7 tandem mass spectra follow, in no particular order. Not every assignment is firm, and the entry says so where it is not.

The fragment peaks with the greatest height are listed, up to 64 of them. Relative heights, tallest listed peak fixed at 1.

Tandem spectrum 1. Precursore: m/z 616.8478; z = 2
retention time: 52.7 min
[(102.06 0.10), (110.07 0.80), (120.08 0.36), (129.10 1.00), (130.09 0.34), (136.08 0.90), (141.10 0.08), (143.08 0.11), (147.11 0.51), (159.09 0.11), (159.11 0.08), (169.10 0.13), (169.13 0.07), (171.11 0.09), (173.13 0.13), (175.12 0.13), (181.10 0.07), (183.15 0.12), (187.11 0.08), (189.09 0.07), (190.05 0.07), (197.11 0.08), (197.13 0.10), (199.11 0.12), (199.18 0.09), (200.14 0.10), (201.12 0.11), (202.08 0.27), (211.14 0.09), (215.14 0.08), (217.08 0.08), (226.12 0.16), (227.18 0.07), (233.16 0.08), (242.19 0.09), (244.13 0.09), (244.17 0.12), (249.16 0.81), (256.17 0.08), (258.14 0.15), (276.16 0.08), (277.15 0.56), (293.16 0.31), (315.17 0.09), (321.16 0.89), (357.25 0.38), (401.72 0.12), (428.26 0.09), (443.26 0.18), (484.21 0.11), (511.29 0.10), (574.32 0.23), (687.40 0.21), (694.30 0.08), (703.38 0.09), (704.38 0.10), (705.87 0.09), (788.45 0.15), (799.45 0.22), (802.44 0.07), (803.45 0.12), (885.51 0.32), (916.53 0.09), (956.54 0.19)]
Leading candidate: YLAPTLGAAVEK
Chance of being right: 0.99
Theoretical neutral mass: 1231.6812 Da; Neutral mass: 1231.681 Da; Stretches of unproven order: Y1-L2, G7-V10
Annotation: E immonium = 102.06, y1-H2O = 129.10, y1-NH3 = 130.09, Y immonium = 136.08, y1 = 147.11, a2 = 249.16, y2-H2O = 258.14, y2 = 276.16, b2 = 277.15, y9^2 = 443.26, internal PTLGAA = 511.29, y6 = 574.32, y7 = 687.40, y8 = 788.45, y9 = 885.51, y10 = 956.54

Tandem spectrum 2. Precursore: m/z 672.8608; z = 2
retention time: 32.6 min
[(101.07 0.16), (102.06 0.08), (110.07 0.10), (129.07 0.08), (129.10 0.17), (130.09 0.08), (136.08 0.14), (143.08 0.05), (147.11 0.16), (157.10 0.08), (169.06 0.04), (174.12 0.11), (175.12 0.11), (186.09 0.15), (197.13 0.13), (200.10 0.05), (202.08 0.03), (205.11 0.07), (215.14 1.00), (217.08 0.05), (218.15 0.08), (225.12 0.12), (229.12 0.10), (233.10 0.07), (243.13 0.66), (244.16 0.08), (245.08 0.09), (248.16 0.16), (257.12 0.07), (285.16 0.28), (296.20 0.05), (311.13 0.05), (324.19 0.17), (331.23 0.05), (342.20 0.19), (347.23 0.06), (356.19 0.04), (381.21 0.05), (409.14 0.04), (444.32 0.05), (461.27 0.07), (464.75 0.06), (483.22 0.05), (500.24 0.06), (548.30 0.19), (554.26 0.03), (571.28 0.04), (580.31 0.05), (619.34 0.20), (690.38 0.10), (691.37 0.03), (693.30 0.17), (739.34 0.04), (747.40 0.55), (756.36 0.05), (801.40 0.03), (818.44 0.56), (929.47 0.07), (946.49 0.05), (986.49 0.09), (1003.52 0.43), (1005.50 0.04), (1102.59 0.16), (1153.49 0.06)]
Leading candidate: EIVGQAGAASNVTK
Chance of being right: 0.99
Theoretical neutral mass: 1343.7045 Da; Protein: Replication factor C subunit 1 (Gnf1, P35600); Protein's organism: Drosophila melanogaster; Neutral mass: 1343.707 Da; Stretches of unproven order: E1-I2
Annotation: Q immonium = 101.07, a1 = 102.06, internal AG = 129.07, y1-H2O = 129.10, y1-NH3 = 130.09, internal AA = 143.08, y1 = 147.11, internal VG = 157.10, internal GQ = 186.09, internal QA = 200.10, internal SN = 202.08, a2 = 215.14, b2-H2O = 225.12, b2 = 243.13, y2 = 248.16, internal GQA = 257.12, internal VGQ = 285.16, b3-H2O = 324.19, b3 = 342.20, y3 = 347.23, internal VGQA = 356.19, b4-H2O = 381.21, y4 = 461.27, y10-H2O^2 = 464.75, y5 = 548.30, b6-H2O = 580.31, y6 = 619.34, y7 = 690.38, y8 = 747.40, y9 = 818.44, y10-NH3 = 929.47, y10 = 946.49, y11-NH3 = 986.49, y11 = 1003.52, y12 = 1102.59

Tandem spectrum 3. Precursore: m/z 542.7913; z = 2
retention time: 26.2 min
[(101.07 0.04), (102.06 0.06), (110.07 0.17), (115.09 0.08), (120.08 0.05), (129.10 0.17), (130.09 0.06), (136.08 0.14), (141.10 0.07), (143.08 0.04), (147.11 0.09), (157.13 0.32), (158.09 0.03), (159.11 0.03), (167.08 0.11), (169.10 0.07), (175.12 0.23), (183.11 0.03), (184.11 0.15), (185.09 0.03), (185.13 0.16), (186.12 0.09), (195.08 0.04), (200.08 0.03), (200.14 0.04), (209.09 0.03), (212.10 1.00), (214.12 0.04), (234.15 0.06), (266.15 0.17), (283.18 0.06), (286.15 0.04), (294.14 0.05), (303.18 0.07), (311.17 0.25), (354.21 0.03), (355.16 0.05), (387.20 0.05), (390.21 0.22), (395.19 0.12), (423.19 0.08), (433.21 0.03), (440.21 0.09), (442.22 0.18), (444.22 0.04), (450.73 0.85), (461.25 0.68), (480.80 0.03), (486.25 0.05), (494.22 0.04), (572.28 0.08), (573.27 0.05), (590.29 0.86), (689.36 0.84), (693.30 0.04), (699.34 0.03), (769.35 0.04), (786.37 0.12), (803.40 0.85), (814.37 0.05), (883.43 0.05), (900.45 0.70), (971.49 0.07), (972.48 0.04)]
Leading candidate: IAPNVEASQR
Chance of being right: 0.99
Theoretical neutral mass: 1083.5673 Da; Protein: Cleavage and polyadenylation specificity factor subunit 1 (Cpsf160, Q9V726); Protein's organism: Drosophila melanogaster; Neutral mass: 1083.568 Da; Stretches of unproven order: none
Annotation: Q immonium = 101.07, E immonium = 102.06, internal AP-CO = 141.10, a2 = 157.13, y1-NH3 = 158.09, internal AP = 169.10, y1 = 175.12, internal PN-CO = 184.11, b2 = 185.13, internal NV-CO = 186.12, internal PN = 212.10, internal NV = 214.12, y2-NH3 = 286.15, y2 = 303.18, internal PNV = 311.17, y3 = 390.21, internal PNVE = 440.21, y8-NH3^2 = 442.22, y4-NH3 = 444.22, y8^2 = 450.73, y4 = 461.25, y9^2 = 486.25, y5-H2O = 572.28, y5 = 590.29, y6 = 689.36, y7-NH3 = 786.37, y7 = 803.40, y8-NH3 = 883.43, y8 = 900.45, y9 = 971.49

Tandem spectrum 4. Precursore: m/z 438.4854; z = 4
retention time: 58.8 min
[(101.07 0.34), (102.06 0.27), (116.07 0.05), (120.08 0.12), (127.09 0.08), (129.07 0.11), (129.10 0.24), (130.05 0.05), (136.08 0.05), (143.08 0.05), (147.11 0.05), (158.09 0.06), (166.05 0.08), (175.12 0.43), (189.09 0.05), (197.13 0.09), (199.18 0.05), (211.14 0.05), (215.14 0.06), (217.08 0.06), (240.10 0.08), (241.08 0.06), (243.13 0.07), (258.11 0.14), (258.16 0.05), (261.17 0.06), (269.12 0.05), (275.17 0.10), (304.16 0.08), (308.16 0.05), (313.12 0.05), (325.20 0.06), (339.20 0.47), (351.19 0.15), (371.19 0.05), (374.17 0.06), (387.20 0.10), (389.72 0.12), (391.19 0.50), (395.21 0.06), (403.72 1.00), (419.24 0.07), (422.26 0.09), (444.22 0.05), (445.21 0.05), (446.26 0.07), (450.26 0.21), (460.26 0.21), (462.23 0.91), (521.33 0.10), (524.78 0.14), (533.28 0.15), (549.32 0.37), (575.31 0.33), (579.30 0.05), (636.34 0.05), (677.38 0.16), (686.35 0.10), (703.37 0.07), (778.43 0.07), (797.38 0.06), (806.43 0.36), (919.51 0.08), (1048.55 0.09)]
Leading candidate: RGHVVQELEQLASER
Chance of being right: 0.99
Theoretical neutral mass: 1749.9122 Da; Neutral mass: 1749.912 Da; Stretches of unproven order: R1-H3
Annotation: Q immonium = 101.07, E immonium = 102.06, y1-NH3 = 158.09, y1 = 175.12, internal SE-CO = 189.09, internal EL-CO = 215.14, internal SE = 217.08, internal QE-H2O = 240.10, internal EL = 243.13, internal QE = 258.11, b5^2 = 275.17, y2 = 304.16, b6^2 = 339.20, b3 = 351.19, internal QEL = 371.19, y3-NH3 = 374.17, y3 = 391.19, b7-NH3^2 = 395.21, b7^2 = 403.72, a4 = 422.26, y4-H2O = 444.22, y4-NH3 = 445.21, b4 = 450.26, b8^2 = 460.26, y4 = 462.23, a5 = 521.33, b9^2 = 524.78, b5 = 549.32, y5 = 575.31, b11-H2O^2 = 636.34, b6 = 677.38, y6-NH3 = 686.35, y6 = 703.37, a7 = 778.43, b7 = 806.43, b8 = 919.51, b9 = 1048.55

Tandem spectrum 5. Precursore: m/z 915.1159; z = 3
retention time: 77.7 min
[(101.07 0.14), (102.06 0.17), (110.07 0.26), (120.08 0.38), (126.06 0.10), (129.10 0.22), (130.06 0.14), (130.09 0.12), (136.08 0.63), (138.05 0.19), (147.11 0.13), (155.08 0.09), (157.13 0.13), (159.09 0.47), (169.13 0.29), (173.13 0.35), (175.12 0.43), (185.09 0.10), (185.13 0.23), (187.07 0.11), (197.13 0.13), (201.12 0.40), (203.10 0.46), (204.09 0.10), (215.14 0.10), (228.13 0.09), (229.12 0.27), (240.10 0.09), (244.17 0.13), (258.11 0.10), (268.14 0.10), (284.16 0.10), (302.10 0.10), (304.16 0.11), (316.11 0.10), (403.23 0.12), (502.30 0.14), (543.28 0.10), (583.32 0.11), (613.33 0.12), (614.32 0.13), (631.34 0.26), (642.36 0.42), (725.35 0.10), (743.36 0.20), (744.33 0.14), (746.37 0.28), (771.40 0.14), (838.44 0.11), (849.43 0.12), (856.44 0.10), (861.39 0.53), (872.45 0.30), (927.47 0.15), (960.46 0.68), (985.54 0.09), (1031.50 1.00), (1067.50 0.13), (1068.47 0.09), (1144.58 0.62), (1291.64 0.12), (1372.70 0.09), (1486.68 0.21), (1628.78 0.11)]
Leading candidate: LATEQAELNNTDADIIAVDDEVVER
Chance of being right: 0.99
Theoretical neutral mass: 2742.3196 Da; Protein: Apoptosis inhibitor 5 homolog (cass, Q9V431); Protein's organism: Drosophila melanogaster; Neutral mass: 2742.326 Da; Stretches of unproven order: L1-A2, T3-Q5, N9-A13
Annotation: Q immonium = 101.07, E immonium = 102.06, a2 = 157.13, y1 = 175.12, b2 = 185.13, internal DA = 187.07, internal DI-CO = 201.12, internal LN = 228.13, internal DI = 229.12, internal EQ-H2O = 240.10, internal EQ = 258.11, internal DAD = 302.10, y2 = 304.16, y3 = 403.23, y4 = 502.30, b5 = 543.28, y5-H2O = 613.33, b6 = 614.32, y5 = 631.34, b7-H2O = 725.35, b7 = 743.36, y6 = 746.37, b8-H2O = 838.44, b8 = 856.44, y7 = 861.39, y8 = 960.46, y9 = 1031.50, b10-NH3 = 1067.50, y10 = 1144.58, y12 = 1372.70, b14 = 1486.68

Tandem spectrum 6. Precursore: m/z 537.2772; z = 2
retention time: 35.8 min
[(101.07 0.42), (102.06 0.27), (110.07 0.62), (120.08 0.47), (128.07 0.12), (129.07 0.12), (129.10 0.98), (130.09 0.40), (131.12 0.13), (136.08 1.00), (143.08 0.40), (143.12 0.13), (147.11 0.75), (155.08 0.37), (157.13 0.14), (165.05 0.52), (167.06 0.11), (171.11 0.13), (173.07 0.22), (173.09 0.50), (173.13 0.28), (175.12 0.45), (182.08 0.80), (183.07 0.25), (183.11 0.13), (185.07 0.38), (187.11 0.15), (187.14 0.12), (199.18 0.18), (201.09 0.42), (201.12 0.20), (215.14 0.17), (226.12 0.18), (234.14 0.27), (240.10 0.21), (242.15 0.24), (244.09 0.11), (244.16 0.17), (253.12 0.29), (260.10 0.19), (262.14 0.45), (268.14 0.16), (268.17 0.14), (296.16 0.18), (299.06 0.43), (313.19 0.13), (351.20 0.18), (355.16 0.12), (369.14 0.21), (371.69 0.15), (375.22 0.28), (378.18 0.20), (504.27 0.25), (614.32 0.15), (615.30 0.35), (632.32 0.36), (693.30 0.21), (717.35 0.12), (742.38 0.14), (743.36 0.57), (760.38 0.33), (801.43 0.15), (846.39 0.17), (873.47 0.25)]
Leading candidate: EALQQELDK
Chance of being right: 0.99
Theoretical neutral mass: 1072.5401 Da; Protein: EG:BACR25B3.9 protein (Klp3A, Q9XZ29); Protein's organism: Drosophila melanogaster; Neutral mass: 1072.540 Da; Stretches of unproven order: E1-A2
Annotation: Q immonium = 101.07, a1 = 102.06, y1-H2O = 129.10, y1-NH3 = 130.09, y1 = 147.11, a2 = 173.09, b2-H2O = 183.07, b2 = 201.09, y2 = 262.14, b3-H2O = 296.16, internal ALQ = 313.19, y6-H2O^2 = 371.69, y3 = 375.22, y4 = 504.27, y5-H2O = 614.32, y5-NH3 = 615.30, y5 = 632.32, y6-H2O = 742.38, y6-NH3 = 743.36, y6 = 760.38, y7 = 873.47

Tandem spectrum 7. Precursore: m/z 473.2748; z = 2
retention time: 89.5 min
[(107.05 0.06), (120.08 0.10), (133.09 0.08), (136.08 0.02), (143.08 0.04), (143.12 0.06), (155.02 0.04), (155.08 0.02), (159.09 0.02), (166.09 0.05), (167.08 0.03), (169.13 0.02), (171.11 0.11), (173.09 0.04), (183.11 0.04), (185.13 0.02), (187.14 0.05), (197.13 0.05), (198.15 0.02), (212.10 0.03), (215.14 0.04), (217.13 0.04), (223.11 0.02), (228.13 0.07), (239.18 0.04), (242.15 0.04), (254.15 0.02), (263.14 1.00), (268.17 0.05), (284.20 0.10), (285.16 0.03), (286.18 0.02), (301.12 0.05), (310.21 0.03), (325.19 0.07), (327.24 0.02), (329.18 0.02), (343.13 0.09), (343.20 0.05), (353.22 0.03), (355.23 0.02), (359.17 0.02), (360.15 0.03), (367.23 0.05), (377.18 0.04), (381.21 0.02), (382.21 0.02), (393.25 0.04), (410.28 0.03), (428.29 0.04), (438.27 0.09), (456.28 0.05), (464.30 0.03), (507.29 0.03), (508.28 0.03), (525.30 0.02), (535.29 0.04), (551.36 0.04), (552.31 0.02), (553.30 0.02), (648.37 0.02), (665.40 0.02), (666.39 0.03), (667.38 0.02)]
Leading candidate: NPIDIFVK
Chance of being right: 0.80
Other contenders: other, probability 0.20
Neutral mass: 944.535 Da
Annotation: F immonium = 120.08, b2 = 212.10, b3 = 325.19, y3 = 393.25, a5 = 525.30, b5-H2O = 535.29, b5 = 553.30

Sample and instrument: Organism: Drosophila melanogaster. Protease for the digest: trypsin. MS/MS on Q Exactive, fragmentation by HCD.